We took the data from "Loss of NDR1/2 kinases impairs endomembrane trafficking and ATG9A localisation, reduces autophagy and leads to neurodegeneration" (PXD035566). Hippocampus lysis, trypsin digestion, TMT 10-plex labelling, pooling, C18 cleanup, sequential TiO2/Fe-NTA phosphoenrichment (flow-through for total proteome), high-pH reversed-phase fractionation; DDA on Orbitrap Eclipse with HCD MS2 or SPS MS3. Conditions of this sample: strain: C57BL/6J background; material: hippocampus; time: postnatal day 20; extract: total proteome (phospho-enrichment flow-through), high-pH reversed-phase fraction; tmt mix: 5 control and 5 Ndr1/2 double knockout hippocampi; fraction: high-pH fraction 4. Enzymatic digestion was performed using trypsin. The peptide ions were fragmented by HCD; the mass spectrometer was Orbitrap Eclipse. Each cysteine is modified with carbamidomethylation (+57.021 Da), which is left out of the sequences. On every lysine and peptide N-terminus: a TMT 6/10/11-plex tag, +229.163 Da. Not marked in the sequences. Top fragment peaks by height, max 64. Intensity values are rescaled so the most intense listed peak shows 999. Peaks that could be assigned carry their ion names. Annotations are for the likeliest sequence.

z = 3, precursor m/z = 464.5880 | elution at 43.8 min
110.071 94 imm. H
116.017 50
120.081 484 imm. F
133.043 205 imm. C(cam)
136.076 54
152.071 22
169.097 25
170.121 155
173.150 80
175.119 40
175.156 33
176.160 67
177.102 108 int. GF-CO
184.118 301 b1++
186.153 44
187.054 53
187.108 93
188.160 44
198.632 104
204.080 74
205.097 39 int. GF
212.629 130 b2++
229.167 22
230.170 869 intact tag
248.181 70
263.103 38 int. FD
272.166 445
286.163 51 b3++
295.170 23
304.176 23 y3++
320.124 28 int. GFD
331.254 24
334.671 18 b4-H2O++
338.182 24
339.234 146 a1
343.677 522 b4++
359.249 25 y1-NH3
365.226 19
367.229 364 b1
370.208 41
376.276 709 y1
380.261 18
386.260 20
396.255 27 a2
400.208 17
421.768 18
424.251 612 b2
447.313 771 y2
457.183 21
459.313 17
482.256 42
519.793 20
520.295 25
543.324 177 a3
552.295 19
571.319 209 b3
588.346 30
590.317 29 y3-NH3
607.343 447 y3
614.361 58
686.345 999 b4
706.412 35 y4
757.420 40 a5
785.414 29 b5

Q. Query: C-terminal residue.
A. It is lysine (K).

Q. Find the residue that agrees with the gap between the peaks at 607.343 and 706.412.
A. Between the peaks lies a gap of 99.069, matching valine (V), for which the residue mass is 99.068.

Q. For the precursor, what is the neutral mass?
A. 1390.742 Da. Working: subtract the proton mass 1.00728 from the m/z, then multiply by 3.

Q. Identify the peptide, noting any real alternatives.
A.
- HGFDVCAK	99%

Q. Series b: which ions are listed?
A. b1, b2, b3, b4 and b5.

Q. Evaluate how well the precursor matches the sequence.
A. The error is -0.8 ppm, given a calculated m/z of 464.5884.

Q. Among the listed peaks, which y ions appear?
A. y1, y2, y3 and y4.

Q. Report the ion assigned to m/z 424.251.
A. Identity of m/z 424.251: b2 - the first 2 residues (HG), charge 1+.